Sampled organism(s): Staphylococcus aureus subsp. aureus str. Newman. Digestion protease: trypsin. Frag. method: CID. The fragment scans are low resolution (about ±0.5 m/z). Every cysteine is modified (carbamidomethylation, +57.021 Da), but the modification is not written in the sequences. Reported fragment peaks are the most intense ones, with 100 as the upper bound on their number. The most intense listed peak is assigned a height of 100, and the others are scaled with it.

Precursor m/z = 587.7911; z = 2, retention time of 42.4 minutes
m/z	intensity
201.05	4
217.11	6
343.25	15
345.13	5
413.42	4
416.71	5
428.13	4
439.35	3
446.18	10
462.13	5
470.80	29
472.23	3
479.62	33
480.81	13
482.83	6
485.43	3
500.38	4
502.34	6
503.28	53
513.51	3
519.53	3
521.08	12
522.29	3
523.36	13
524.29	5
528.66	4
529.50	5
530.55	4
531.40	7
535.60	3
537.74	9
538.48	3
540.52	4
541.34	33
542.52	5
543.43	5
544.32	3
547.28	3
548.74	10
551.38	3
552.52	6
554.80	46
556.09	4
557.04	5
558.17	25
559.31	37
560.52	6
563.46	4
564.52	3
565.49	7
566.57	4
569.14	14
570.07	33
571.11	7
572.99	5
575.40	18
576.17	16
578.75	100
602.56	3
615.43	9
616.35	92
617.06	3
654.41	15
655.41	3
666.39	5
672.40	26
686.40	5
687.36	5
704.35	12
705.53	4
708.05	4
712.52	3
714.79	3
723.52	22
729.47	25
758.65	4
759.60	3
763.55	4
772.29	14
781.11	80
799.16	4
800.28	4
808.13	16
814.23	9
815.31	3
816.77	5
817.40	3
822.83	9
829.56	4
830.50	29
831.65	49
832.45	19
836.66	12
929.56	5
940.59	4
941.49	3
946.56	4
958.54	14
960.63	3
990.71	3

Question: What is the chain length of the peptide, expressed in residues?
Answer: Peptide length = 10 residues.

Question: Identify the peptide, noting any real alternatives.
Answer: SEQTLICGTR[Label:13C(6)15N(4)]
P(correct): 99%

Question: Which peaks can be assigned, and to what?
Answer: 217.11 b2 | 343.25 y3 | 345.13 b3 | 428.13 b4-H2O | 446.18 b4 | 470.80 y8-H2O²⁺ | 479.62 y8²⁺ | 503.28 y4 | 541.34 b5-H2O | 542.52 b5-H2O iso1 | 559.31 b5 | 578.75 parent-H2O²⁺ | 616.35 y5 | 654.41 b6-H2O | 672.40 b6 | 729.47 y6 | 830.50 y7 | 832.45 b7 | 940.59 y8-H2O | 958.54 y8

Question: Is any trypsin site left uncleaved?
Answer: There are none.

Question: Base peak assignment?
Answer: That's parent-H2O²⁺ at m/z 578.75, in other words the whole peptide after loss of water.

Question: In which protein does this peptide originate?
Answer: UDP-glucose 4-epimerase (capE, A0A0H3K6B9), residues 154 to 163.